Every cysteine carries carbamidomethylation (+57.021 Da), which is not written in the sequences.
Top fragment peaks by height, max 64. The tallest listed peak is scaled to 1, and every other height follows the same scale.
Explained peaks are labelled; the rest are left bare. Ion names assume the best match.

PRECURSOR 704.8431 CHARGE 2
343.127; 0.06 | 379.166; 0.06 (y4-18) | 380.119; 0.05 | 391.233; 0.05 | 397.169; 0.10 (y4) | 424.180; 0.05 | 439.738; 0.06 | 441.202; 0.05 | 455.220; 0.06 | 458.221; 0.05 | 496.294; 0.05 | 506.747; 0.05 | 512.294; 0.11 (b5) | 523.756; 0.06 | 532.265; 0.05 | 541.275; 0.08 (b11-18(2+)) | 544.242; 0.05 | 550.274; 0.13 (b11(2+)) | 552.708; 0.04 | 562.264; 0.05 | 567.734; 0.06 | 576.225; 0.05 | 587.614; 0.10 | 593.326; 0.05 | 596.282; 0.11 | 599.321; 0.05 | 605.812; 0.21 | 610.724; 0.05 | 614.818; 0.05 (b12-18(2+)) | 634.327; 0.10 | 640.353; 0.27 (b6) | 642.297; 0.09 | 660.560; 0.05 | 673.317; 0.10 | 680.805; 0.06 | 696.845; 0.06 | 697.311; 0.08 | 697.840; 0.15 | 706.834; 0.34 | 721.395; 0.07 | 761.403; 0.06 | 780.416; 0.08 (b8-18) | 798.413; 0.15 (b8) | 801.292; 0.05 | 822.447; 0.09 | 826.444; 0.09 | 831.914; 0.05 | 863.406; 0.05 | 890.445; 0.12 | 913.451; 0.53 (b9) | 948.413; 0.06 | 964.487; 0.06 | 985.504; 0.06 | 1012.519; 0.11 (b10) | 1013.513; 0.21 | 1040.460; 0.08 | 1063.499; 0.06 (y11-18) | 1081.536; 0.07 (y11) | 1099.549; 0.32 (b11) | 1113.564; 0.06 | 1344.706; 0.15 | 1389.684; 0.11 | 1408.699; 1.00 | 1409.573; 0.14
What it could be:
#1 NRGLAQGTDVSFGS (almost certain)
Modifications: none
Error: -1.9 ppm
Intensity explained: 30%
Bonds covered: 7 of 13
Protein: Large ribosomal subunit protein uL16 (rplP, P0ADY9)
Taxon: Escherichia coli
Precursor neutral mass: 1407.672 Da
Termini: one end was not made by the enzyme

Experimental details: Organisms in this study: Saccharomyces cerevisiae and Escherichia coli str. K-12 substr. W3110. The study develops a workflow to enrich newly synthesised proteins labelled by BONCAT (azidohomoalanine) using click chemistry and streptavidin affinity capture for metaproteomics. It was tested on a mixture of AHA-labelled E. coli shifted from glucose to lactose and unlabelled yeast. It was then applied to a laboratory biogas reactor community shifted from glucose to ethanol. The sample: extract: newly synthesised protein eluate (amino acid-blocked streptavidin beads). The proteins were cleaved with trypsin. The peptides were measured on Bruker Daltonics timsTOF series.